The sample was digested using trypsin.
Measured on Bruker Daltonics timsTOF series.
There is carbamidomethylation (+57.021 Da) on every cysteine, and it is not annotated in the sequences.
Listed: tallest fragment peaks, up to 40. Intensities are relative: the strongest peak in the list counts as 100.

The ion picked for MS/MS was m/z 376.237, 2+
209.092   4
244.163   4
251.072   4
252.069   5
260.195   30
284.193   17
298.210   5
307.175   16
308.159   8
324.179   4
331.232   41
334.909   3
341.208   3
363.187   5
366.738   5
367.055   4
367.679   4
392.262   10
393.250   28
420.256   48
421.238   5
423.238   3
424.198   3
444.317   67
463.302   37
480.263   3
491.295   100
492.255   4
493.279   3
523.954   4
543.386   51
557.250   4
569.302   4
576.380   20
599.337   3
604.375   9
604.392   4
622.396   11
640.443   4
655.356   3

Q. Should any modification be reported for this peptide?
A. Yes, it has ammonia loss on Q1.

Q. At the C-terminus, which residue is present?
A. K = lysine.

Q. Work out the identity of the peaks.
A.
260.195	y2
331.232	y3
444.317	y4
543.386	y5
640.443	y6
209.092	b2
308.159	b3
421.238	b4
393.250	a4
284.193	int. VLA
298.210	int. LAI

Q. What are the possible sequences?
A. Q(-17.03)PVLAIK (fairly high)